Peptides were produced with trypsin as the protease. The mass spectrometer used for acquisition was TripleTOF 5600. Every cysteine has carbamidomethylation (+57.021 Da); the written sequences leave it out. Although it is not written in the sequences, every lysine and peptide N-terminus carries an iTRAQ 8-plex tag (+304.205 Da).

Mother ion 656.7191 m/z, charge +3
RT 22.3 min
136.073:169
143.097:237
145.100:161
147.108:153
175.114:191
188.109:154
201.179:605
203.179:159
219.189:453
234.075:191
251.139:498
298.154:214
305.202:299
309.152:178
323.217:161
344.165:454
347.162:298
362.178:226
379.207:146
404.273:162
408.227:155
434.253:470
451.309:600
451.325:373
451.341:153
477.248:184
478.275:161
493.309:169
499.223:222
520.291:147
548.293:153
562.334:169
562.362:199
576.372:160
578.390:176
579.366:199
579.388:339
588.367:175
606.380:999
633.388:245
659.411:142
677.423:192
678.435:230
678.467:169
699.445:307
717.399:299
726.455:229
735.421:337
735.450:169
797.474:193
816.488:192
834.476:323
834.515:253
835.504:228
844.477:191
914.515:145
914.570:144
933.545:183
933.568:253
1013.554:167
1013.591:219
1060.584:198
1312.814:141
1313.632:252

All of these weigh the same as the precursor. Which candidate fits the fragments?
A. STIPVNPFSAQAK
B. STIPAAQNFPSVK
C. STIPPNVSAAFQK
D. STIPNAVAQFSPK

C, i.e. STIPPNVSAAFQK. Matched b and y ions: 4 for A, 3 for B, 8 for C and 2 for D.

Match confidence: 0.99
Identified fragments:
y1 +K 451.325
y2 +Q 579.388
y3 +F 726.455
y4 +A 797.474
y6++ +SA 478.275
b3 +STI 606.380
b6 +PPN 914.515
b7 +V 1013.591
b3-H2O 588.367
a3 578.390